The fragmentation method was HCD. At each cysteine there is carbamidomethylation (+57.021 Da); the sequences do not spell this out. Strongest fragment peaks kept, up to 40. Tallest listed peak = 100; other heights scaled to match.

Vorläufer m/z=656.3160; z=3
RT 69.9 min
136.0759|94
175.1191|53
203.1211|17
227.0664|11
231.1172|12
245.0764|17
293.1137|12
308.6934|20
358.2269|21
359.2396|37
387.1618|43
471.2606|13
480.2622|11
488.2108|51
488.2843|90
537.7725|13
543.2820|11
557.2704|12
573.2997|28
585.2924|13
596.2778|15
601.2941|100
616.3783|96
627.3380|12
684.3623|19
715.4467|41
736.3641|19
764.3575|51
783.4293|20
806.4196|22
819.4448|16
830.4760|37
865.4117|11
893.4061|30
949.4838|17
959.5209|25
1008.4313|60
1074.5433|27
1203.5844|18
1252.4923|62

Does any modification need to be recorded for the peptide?
The answer is no.

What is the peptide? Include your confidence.
RDDTIYEDEDVKEAIR [0.99]

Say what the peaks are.
175.12,y1
359.24,y3
488.28,y4
616.38,y5
308.69,y5^2
715.45,y6
358.23,y6^2
830.48,y7
959.52,y8
480.26,y8^2
1074.54,y9
537.77,y9^2
1203.58,y10
387.16,b3
488.21,b4
601.29,b5
764.36,b6
893.41,b7
1008.43,b8
1252.49,b10
471.26,y4-NH3
573.30,a5
736.36,a6
865.41,a7
227.07,int ED-H2O
245.08,int ED
293.11,int YE
136.08,imm Y

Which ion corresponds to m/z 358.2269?
mz=358.2269; ion=y6^2; description=the last 6 residues (VKEAIR), charge 2+

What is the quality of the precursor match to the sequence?
The theoretical value, m/z 656.3166, yields a relative error of -0.9 ppm.